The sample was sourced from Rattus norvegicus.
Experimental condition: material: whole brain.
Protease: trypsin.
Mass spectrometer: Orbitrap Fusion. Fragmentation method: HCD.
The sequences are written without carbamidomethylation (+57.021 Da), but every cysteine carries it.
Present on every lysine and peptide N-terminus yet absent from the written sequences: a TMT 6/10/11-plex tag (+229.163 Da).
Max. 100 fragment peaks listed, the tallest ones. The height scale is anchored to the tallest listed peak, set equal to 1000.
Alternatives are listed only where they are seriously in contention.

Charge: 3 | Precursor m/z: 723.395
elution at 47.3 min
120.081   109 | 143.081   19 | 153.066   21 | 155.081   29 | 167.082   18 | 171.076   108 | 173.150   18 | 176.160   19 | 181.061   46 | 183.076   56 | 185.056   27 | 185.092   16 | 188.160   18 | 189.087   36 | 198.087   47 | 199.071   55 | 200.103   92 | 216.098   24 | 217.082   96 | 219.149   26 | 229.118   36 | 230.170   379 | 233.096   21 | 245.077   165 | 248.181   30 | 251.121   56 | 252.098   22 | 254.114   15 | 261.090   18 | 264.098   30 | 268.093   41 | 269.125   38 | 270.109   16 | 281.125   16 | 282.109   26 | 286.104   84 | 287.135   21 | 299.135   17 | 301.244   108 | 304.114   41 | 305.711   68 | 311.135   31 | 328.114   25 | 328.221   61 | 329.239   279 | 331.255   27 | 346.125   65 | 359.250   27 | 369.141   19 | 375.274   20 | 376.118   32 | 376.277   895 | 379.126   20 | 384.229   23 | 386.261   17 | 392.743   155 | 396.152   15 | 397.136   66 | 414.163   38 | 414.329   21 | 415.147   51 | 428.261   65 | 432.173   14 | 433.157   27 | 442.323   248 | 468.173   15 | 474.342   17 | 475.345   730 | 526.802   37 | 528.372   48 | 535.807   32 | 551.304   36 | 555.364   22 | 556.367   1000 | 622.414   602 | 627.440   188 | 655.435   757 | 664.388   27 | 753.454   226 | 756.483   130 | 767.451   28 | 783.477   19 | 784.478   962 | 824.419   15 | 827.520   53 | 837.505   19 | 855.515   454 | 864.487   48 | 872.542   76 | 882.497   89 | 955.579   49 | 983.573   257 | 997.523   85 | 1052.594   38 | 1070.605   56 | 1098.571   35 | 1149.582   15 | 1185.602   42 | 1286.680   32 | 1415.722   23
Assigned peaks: 376.28 = y1 +K; 475.35 = y2 +V; 622.41 = y3 +F; 753.45 = y4 +M; 882.50 = y5 +E; 997.52 = y6 +D; 1098.57 = y7 +T; 1185.60 = y8 +S; 329.24 = b1 +V; 442.32 = b2 +L; 556.37 = b3 +N; 655.44 = b4 +V; 784.48 = b5 +E; 855.52 = b6 +A; 983.57 = b7 +Q; 1070.61 = b8 +S; 1286.68 = b10 +TD; 1415.72 = b11 +E; 359.25 = y1-NH3; 864.49 = y5-H2O; 767.45 = b5-NH3; 837.51 = b6-H2O; 1052.59 = b8-H2O; 301.24 = a1; 414.33 = a2; 528.37 = a3; 627.44 = a4; 756.48 = a5; 827.52 = a6; 955.58 = a7; 171.08 = internal ST-H2O; 189.09 = internal ST; 198.09 = internal QS-H2O; 199.07 = internal TD-H2O; 200.10 = internal AQ; 216.10 = internal QS; 217.08 = internal TD; 229.12 = internal VE; 233.10 = internal EM-CO; 245.08 = internal DE; 261.09 = internal EM; 269.13 = internal AQS-H2O; 286.10 = internal STD-H2O; 287.14 = internal AQS; 304.11 = internal STD; 328.11 = internal TDE-H2O; 346.13 = internal TDE; 376.12 = internal DEM; 432.17 = internal QSTD; 433.16 = internal STDE; 120.08 = Imm-F; 230.17 = intact tag
Matches:
1) VLNVEAQSTDEMFVK	almost certain, 99%
Modified residues: only the fixed ones
Elemental formula: C90[13C]8H160N20[15N]2O30S
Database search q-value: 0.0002
Measured neutral mass: 2167.163 Da